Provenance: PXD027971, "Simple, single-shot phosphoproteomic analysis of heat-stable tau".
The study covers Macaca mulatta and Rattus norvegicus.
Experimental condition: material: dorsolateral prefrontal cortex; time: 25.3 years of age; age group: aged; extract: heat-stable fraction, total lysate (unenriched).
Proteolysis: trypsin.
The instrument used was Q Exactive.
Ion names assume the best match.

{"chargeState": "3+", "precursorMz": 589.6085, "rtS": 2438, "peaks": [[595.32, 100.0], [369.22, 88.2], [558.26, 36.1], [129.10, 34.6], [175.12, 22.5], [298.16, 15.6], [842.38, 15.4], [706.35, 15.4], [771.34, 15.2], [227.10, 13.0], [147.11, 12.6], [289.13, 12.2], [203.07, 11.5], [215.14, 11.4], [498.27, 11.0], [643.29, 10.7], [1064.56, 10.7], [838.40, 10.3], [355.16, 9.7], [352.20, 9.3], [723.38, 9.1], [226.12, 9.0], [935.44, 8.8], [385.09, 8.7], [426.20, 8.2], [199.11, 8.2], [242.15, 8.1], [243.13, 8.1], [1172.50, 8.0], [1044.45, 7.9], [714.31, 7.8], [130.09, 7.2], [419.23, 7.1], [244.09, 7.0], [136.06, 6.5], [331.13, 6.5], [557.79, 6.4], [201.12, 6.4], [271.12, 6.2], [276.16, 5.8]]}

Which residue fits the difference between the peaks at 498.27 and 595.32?
The two peaks differ by 97.05; this matches proline (P), residue mass 97.05.

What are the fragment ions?
y1: 175.12
internal-PE-CO: 199.11
internal-SD: 203.07
internal-PQ: 226.12
internal-PE: 227.10
internal-DQ: 244.09
b2-H2O: 271.12
b2: 289.13
y5++: 298.16
internal-SDQ: 331.13
y3-NH3: 352.20
internal-PQE: 355.16
y3: 369.22
internal-PQEA: 426.20
y4: 498.27
y5: 595.32
b5: 643.29
y6-NH3: 706.35
b6: 714.31
y6: 723.38
b7: 771.34
y7: 838.40
b8: 842.38
b10: 1044.45
b11: 1172.50

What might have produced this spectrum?
- KC(+57.02)PQEAGASDQPEPPR, 99%

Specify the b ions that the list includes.
b2, b5, b6, b7, b8, b10 and b11.

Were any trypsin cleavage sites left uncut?
1 altogether: after K1.

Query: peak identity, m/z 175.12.
Peak at m/z 175.12, assigned y1: the last residue (R), charge 1+.

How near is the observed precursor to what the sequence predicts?
Theory gives m/z 589.6091; the error is then -0.9 ppm.